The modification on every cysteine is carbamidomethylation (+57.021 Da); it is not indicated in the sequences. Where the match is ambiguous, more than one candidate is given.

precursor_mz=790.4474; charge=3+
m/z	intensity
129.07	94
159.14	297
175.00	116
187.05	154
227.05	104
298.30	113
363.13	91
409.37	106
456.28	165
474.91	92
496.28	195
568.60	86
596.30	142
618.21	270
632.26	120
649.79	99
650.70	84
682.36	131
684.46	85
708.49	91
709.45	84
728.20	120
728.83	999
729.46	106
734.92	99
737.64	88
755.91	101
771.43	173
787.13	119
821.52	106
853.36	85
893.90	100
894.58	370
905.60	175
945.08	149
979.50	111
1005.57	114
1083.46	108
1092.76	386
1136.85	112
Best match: SVPEGITLHSLVADELLVHLAR, probability 99%
Formula: C106H177N29O32 | Precursor error: +3.8 ppm | Explained intensity: 43% | Cleavages seen: 11 of 21 | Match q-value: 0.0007 | Observed mass: 2368.320 Da | Residues the ladder does not order: S1-V2, P3-E4, G5-I6, H9-L11, V12-E15, H19-A21
Matched peaks: 159.14: a2, 175.00: y1, 187.05: b2, 298.30: y5(2+), 496.28: y4, 618.21: y11(2+), 684.46: b7, 708.49: y6, 728.83: y20(3+), 787.13: y14(2+), 821.52: y7, 893.90: y16(2+), 979.50: y18(2+)

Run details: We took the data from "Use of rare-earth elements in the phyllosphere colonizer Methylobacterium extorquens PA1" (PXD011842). The biological material was derived from Methylorubrum extorquens PA1. Sample conditions: strain: PA1; material: bacterial cells. For digestion, trypsin was used. Fragmentation by HCD; spectra measured on Orbitrap Fusion. Fragment tolerance: 0.5 m/z.